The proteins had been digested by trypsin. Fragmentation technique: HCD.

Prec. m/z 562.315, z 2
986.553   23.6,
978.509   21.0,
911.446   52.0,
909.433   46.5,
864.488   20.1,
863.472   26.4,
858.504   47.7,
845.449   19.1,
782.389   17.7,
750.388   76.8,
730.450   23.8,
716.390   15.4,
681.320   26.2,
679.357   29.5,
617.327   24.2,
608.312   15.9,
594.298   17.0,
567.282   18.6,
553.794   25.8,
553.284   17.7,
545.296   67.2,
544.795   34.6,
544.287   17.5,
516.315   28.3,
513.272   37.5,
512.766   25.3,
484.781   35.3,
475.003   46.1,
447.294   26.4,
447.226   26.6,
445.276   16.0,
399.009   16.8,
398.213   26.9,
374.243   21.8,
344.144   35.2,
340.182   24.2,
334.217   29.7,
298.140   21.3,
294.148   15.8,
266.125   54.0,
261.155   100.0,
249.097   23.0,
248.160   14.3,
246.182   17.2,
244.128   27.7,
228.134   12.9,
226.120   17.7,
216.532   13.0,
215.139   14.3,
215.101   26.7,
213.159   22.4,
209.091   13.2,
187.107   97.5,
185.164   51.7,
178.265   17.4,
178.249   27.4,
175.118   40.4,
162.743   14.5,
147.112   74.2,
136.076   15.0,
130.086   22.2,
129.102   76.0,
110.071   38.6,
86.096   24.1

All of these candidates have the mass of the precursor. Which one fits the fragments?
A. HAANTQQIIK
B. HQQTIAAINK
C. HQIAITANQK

B
Counting the matched b and y ions gives 3 for A, 14 for B and 4 for C.

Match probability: 99%
Fragment assignments:
- 261.155: y2
- 750.388: b7
- 129.102: y1-H2O
- 147.112: y1
- 266.125: b2
- 858.504: y8
- 110.071: imm H
- 484.781: y9-H2O++
- 679.357: b6
- 516.315: y5
- 244.128: y2-NH3
- 863.472: b8
- 553.794: precursor-NH3++
- 340.182: b6++
- 86.096: imm L/I
- 730.450: y7
- 986.553: y9
- 249.097: b2-NH3
- 130.086: y1-NH3
- 374.243: y3
- 845.449: b8-H2O
- 445.276: y4
- 608.312: b5